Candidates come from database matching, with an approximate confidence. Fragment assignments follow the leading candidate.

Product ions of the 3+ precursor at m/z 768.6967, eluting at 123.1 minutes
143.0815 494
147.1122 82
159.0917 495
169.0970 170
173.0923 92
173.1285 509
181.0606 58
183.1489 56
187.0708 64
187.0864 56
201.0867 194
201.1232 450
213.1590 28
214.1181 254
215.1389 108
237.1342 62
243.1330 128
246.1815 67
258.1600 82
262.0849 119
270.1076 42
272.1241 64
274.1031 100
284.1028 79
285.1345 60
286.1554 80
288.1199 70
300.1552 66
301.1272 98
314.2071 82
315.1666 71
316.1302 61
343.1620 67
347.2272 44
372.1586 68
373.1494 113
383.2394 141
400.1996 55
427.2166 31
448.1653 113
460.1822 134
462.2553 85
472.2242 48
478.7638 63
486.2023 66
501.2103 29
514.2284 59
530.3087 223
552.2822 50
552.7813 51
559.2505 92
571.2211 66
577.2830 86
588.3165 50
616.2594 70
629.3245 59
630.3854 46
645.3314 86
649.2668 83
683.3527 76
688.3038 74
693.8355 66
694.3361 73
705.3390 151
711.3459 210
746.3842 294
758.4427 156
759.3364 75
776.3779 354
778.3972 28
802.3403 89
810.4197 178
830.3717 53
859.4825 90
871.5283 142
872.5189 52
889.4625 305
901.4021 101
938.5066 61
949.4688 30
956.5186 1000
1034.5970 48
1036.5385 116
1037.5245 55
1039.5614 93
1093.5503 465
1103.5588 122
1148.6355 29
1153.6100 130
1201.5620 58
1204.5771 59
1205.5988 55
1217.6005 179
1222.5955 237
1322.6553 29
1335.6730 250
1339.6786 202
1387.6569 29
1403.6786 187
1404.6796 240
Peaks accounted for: 956.5186 (y8) | 159.0917 (imm. W) | 143.0815 (b2) | 746.3842 (y6) | 214.1181 (b3) | 1404.6796 (y11 M+1) | 530.3087 (y4) | 711.3459 (internal PLTDFH) | 1339.6786 (y11-CH4SO) | 1403.6786 (y11) | 1217.6005 (y10) | 383.2394 (y3) | 460.1822 (internal SGEW) | 1103.5588 (y9) | 373.1494 (internal GEW) | 448.1653 (internal WNM[+15.9949]) | 901.4021 (b9) | 274.1031 (internal ESG) | 1039.5614 (y9-CH4SO) | 802.3403 (b8) | 645.3314 (y5) | 147.1122 (y1) | 694.3361 (y11-NH3++ M+1) | 315.1666 (a4) | 616.2594 (b7) | 288.1199 (internal AES) | 343.1620 (b4) | 246.1815 (y2) | 693.8355 (y11-NH3++) | 272.1241 (internal AAE) | 478.7638 (y8++) | 938.5066 (y8-H2O) | 400.1996 (internal VWN) | 552.7813 (y9++ M+1) | 552.2822 (y9++) | 472.2242 (internal NM[+15.9949]PL) | 270.1076 (internal AES-H2O) | 427.2166 (internal PLTD) | 501.2103 (internal TDFH)
Ranking:
  AAAESGEWVWNM[+15.9949]PLTDFHVK	very high
Modified residues: oxidation on M12
Calculated mass: 2303.0681 Da
Error: +0.1 ppm
Share of listed intensity explained: 46%
Cleavages seen: 15 of 19
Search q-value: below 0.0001
From protein: Probable cytosol aminopeptidase (pepA, Q6MH10)
Measured neutral mass: 2303.068 Da
Order taken from the database: S5-E7, P13-L14

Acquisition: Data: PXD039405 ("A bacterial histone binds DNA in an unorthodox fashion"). Conditions of this sample: organism: Bdellovibrio bacteriovorus; material: cells; extract: whole cell extract; method: Q Exactive, HCD, 120 min gradient. Proteins were subjected to digestion with trypsin. Ion dissociation was performed by HCD.